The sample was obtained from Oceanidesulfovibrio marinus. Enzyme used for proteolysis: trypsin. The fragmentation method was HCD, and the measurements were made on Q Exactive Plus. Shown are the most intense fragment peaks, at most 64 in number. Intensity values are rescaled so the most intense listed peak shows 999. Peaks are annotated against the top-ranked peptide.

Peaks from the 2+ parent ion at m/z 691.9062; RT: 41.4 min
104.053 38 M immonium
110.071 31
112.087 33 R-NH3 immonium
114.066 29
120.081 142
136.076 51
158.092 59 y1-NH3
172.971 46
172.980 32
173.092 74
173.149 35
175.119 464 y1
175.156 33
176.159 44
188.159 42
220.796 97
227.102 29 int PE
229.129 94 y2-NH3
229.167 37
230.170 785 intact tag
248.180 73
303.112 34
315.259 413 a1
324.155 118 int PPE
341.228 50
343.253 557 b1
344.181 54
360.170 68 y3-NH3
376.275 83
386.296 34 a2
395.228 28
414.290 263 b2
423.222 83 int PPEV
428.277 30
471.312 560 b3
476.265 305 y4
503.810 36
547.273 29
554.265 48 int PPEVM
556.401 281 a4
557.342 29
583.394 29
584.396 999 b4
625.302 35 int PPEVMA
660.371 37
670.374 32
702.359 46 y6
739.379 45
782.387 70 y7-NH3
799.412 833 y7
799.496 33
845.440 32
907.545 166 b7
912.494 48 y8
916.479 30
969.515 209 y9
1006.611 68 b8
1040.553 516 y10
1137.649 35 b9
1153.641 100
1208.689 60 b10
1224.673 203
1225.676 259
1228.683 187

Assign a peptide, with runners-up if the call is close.
[+229.1629]-IAGIPPEVMAR
Reliability: 0.99

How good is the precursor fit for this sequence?
The m/z calculates to 691.9050, so the error is +1.7 ppm.

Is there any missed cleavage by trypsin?
It has none.

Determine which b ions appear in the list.
b1, b2, b3, b4, b7, b8, b9 and b10.